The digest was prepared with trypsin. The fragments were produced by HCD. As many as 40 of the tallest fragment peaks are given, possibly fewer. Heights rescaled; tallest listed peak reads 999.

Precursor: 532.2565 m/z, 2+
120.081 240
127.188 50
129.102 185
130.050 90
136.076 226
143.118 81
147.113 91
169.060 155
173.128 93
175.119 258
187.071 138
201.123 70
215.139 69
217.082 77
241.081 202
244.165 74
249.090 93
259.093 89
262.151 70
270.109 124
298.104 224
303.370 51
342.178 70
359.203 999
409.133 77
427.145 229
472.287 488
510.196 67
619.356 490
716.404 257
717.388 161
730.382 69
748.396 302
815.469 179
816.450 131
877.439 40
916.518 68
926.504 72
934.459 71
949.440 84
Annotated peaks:
| m/z | ion |
|---|---|
| 175.119 | y1 |
| 262.151 | y2 |
| 359.203 | y3 |
| 472.287 | y4 |
| 619.356 | y5 |
| 748.396 | y6 |
| 877.439 | y7 |
| 934.459 | y8 |
| 187.071 | b2 |
| 342.178 | y3-NH3 |
| 730.382 | y6-H2O |
| 169.060 | b2-H2O |
| 298.104 | b3-H2O |
| 427.145 | b4-H2O |
| 241.081 | internal EE-H2O |
| 259.093 | internal EE |
| 120.081 | imm F |
Hits:
- EGEEFLPSR, 0.99
Modified residues: none; Calculated mass: 1062.4982 Da; Error: +0.2 ppm; Matched intensity: 63%; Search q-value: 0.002